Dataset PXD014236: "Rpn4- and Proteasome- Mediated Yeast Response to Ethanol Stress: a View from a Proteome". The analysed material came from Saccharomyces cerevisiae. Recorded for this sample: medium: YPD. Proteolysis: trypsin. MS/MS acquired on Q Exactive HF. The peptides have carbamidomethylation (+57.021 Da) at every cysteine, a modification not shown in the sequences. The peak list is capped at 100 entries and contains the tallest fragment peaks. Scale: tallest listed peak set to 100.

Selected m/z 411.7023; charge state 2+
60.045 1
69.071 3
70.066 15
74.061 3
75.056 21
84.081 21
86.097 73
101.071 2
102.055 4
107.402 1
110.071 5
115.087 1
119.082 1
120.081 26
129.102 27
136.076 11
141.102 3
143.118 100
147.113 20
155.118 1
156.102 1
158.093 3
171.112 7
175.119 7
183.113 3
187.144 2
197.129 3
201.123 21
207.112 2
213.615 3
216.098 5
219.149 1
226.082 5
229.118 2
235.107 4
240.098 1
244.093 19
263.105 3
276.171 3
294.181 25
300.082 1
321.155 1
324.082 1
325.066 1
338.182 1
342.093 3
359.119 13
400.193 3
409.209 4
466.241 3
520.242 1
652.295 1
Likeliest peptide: GINEDFK, 0.90
Modified residues: none
Formula: C36H55N9O13
Calculated monoisotopic mass: 821.3919 Da
Precursor error: -2.3 ppm
Share of listed intensity explained: 73%
Observed mass: 821.390 Da
Peak labels: 147.113 y1, 294.181 y2, 409.209 y3, 652.295 y5, 171.112 b2, 129.102 y1-H2O, 276.171 y2-H2O, 520.242 y4-H2O, 143.118 a2, 216.098 int. NE-CO, 226.082 int. NE-H2O, 235.107 int. DF-CO, 244.093 int. NE, 263.105 int. DF, 359.119 int. NED, 84.081 immonium K-NH3, 86.097 immonium L/I, 102.055 immonium E, 120.081 immonium F